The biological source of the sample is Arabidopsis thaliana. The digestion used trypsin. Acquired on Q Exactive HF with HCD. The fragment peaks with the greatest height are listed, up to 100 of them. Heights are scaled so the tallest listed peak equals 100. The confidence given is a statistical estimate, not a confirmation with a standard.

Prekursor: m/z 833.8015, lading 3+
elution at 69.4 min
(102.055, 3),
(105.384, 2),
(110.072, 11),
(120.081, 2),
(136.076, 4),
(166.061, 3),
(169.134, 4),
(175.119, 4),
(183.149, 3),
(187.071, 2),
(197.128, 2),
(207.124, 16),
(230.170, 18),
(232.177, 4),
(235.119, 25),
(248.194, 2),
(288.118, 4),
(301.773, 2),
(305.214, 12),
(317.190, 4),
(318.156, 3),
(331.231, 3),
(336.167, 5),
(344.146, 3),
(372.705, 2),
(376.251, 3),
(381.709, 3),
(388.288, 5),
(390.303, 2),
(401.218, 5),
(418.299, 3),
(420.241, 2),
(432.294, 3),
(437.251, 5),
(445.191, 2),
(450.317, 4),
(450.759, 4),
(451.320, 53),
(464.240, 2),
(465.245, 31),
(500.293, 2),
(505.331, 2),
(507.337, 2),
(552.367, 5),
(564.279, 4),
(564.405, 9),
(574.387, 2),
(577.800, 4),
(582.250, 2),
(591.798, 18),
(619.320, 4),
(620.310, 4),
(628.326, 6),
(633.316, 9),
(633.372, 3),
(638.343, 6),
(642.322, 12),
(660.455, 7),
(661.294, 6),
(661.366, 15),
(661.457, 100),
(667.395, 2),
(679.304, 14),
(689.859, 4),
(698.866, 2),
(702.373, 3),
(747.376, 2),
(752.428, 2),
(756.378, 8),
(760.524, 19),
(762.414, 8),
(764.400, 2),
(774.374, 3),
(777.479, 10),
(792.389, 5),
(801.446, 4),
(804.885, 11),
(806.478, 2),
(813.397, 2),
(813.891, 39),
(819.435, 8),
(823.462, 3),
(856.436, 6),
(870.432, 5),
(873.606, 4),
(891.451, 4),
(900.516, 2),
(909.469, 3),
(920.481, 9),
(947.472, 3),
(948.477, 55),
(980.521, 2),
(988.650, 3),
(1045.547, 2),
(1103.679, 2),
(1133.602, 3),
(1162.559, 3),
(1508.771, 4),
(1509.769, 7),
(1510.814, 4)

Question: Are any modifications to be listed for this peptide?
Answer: Yes, it has a TMTpro tag on the N-terminus, carbamidomethylation on C1 and a TMTpro tag on K17.

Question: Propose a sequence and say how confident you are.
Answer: (tmtpro)-C(cam)PVTGEPHTLDDIVPIK(tmtpro)
Probability correct: 0.99

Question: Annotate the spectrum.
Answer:
- E immonium, 102.055
- H immonium, 110.072
- internal PV-CO, 169.134
- internal GE, 187.071
- internal PV, 197.128
- internal PH-CO, 207.124
- internal PH, 235.119
- internal TGE, 288.118
- whole tag, 305.214
- internal PHT-H2O, 318.156
- y3++, 331.231
- internal PHT, 336.167
- internal LDD, 344.146
- a1, 437.251
- internal TLDD, 445.191
- y1, 451.320
- b1, 465.245
- internal PHTLD, 564.279
- y2, 564.405
- b8++, 591.798
- b9-H2O++, 633.316
- a3, 633.372
- b9++, 642.322
- b3, 661.366
- y3, 661.457
- internal PHTLDD, 679.304
- b10-H2O++, 689.859
- b10++, 698.866
- b11-H2O++, 747.376
- b11++, 756.378
- y4, 760.524
- b4, 762.414
- b12-H2O++, 804.885
- b12++, 813.891
- b5, 819.435
- b13++, 870.432
- y5, 873.606
- a6, 920.481
- b6, 948.477

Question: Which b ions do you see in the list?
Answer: b1, b3, b4, b5, b6, b8, b9, b10, b11, b12 and b13.